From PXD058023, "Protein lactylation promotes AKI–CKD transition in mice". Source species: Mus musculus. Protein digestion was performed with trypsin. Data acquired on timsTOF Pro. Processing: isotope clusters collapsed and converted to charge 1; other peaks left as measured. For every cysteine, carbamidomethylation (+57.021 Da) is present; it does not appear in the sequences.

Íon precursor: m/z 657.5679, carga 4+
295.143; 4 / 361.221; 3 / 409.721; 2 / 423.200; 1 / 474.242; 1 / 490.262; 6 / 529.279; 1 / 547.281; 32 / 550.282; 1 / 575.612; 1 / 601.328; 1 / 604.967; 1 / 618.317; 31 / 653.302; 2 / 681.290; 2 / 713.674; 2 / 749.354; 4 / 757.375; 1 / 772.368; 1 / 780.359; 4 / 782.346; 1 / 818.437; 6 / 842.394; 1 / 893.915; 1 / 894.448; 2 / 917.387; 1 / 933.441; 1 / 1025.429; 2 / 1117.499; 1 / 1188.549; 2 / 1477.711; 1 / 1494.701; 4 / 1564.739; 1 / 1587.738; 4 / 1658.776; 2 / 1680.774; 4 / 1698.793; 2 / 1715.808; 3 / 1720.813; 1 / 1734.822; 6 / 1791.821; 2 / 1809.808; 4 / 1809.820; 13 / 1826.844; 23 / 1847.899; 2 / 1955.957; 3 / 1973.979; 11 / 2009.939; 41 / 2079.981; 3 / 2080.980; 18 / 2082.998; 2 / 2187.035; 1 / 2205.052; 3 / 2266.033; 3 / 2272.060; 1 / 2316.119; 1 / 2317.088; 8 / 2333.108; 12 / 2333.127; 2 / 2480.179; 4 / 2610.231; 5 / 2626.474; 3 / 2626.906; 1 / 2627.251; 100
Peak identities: 361.22 [y3+] | 490.26 [y4+] | 547.28 [y5+] | 618.32 [y6+] | 818.44 [y7+] | 409.72 [y7++] | 474.24 [y8++] | 1734.82 [y14+] | 1847.90 [y15+] | 2205.05 [y18+] | 2333.11 [y19+] | 2480.18 [y20+] | 295.14 [b2+] | 423.20 [b3+] | 681.29 [b5+] | 780.36 [b6+] | 1494.70 [b12+] | 1680.77 [b13+] | 1809.82 [b14+] | 2009.94 [b15+] | 2080.98 [b16+] | 529.28 [y5-H2O+] | 2187.04 [y18-H2O+] | 1791.82 [b14-H2O+] | 653.30 [prec-NH3++++] | 2627.25 [prec+]
Top candidate: FFQEEVIPHHTEWEK(lac)AGEVSR
Confidence: 90%
Modified residues: lactylation on K15
Explained intensity: 73%
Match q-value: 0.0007
Protein: Long-chain specific acyl-CoA dehydrogenase, mitochondrial (Acadl, P51174)
Protein positions: 67-87
Taxon: Mus musculus
Observed mass: 2626.242 Da